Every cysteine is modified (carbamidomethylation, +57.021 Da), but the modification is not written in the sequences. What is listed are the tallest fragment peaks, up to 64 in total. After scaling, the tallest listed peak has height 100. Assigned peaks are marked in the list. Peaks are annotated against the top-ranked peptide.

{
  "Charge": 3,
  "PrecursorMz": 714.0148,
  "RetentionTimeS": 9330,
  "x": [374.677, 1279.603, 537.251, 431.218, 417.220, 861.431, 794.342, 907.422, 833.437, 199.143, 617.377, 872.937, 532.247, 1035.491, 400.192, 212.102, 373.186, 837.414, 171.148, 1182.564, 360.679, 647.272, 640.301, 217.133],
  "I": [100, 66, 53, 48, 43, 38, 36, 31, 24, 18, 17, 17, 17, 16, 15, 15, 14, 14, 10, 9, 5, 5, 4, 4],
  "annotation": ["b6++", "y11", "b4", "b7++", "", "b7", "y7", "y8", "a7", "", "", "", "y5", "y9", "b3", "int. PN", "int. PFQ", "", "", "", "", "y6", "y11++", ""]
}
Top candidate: RQDHPNIPFQLFDNGGER
Estimated confidence: 99%
PTMs: none; Chemical formula: C93H138N30O29; Calculated monoisotopic mass: 2139.0246 Da; Explained intensity: 78%; Cleavages seen: 9 of 17; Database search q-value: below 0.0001; From protein: Membrane protein insertase YidC (yidC, P0A140); Location: 112-129; Organism: Pseudomonas putida; Stretches of unproven order: R1-D3, P5-N6, P8-F9, N14-R18

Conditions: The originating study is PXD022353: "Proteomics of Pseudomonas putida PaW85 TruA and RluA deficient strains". The specimen is from Pseudomonas putida KT2440. Sample details: strain: PaW85 (KT2440 isogenic); material: whole cells; genotype: rluA deletion; medium: M9 glucose + casamino acids; time: mid-log phase. Proteins were cut into peptides with trypsin. What were the spectra measured on? LTQ Orbitrap XL.